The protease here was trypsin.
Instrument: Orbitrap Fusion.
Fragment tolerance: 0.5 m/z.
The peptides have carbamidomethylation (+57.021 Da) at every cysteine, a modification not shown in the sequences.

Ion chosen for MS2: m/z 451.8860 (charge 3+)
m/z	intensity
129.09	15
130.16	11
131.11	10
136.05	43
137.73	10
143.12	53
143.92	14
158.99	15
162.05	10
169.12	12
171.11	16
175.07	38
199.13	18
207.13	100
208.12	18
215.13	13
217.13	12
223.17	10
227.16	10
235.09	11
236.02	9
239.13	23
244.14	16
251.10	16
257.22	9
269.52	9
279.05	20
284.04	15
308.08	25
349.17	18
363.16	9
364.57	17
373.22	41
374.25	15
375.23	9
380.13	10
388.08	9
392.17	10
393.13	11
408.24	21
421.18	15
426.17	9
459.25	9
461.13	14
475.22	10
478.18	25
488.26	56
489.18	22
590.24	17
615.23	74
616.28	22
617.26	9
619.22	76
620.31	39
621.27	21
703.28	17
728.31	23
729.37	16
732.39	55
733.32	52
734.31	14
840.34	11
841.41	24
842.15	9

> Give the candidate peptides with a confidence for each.
  SFYDILHESSR (confidence 99%)

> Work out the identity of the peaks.
a2 207.13, y5 615.23, Imm-Y 136.05, y1 175.07, y4 478.18, y5^2+ 308.08, y7 841.41, y6 728.31, y5 13C 616.28, y3 349.17, y6^2+ 364.57, b10^2+ 590.24, y2-18 244.14, y7^2+ 421.18, y4-17 461.13, b2 235.09, b3-18 380.13

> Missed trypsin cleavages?
Zero missed sites.

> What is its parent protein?
Amino acid permease-associated region (Tery_1903, Q114B6), residues 683 to 693.

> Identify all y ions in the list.
y1, y3, y4, y5, y6 and y7.

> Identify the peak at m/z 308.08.
m/z 308.08 is identified as y5^2+, representing the last 5 residues (HESSR), charge 2+.